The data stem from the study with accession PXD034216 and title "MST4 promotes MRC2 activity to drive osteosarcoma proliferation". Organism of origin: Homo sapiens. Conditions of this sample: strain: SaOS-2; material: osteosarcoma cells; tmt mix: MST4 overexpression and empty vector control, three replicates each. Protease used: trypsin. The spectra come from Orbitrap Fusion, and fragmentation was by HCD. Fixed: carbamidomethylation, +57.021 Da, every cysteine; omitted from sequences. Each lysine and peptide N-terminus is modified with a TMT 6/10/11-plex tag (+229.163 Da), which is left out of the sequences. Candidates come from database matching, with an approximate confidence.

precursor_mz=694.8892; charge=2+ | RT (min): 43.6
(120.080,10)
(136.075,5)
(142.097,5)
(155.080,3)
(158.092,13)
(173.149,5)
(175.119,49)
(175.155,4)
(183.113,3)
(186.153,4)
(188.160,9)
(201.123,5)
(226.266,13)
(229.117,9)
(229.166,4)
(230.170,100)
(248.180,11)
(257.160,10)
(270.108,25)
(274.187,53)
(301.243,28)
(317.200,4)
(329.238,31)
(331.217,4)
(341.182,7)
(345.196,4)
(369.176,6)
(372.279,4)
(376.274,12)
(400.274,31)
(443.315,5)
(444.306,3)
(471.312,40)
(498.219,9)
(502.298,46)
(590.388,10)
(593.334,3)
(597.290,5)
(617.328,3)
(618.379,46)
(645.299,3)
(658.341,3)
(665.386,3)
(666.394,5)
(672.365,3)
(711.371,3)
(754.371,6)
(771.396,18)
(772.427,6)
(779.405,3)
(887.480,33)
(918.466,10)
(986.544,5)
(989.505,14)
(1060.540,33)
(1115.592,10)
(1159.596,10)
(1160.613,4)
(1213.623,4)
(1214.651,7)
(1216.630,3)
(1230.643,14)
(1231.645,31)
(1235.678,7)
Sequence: VAAFPGDVEVR
Est. probability: 0.99
Formula: C60[13C]4H102N15[15N]O18
Calculated monoisotopic mass: 1387.7663 Da
Mass error: -1.7 ppm
Share of listed intensity explained: 77%
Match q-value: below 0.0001
Peak identities:
120.080	imm. F
155.080	int PG
158.092	y1-NH3
175.119	y1
201.123	int VE-CO
229.117	int VE
230.170	whole tag
257.160	y2-NH3
270.108	int PGD
274.187	y2
301.243	a1
329.238	b1
369.176	int PGDV
372.279	a2
400.274	b2
443.315	a3
471.312	b3
498.219	int PGDVE
502.298	y4
590.388	a4
597.290	int PGDVEV
617.328	y5
618.379	b4
754.371	y7-NH3
771.396	y7
887.480	b7
918.466	y8
986.544	b8
989.505	y9
1060.540	y10
1115.592	b9
1214.651	b10